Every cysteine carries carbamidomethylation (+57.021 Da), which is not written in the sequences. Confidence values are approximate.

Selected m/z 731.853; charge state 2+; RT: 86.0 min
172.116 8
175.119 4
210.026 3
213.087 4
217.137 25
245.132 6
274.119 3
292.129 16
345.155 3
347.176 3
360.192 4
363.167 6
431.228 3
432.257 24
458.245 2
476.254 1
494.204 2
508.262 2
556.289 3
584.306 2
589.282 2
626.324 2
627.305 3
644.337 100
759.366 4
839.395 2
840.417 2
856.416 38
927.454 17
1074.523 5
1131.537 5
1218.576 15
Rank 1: MLSGFAPDPDSLGR [0.99]
Formula: C63H99N17O21S
Monoisotopic mass: 1461.6922 Da
Matched intensity: 88%
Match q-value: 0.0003
Order not fixed by the main ion series: M1-L2, P9-D10, S11-G13
Explained peaks: y1 (175.119); int PD (213.087); a2 (217.137); b2 (245.132); int SGF-H2O (274.119); int SGF (292.129); int SGFA (363.167); y4 (432.257); b6-H2O (589.282); y6-H2O (626.324); y6-NH3 (627.305); y6 (644.337); y7 (759.366); y8-NH3 (839.395); y8 (856.416); y9 (927.454); y10 (1074.523); y11 (1131.537); y12 (1218.576)

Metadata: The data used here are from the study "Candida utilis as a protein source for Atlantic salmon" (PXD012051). The origin of the sample is Salmo salar. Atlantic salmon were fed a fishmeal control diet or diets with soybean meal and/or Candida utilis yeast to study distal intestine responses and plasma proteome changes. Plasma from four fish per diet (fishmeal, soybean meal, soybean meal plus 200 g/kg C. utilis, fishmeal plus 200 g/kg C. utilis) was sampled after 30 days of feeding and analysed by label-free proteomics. Conditions of this sample: material: blood plasma. Protein digestion was performed with trypsin. Source instrument: Q Exactive.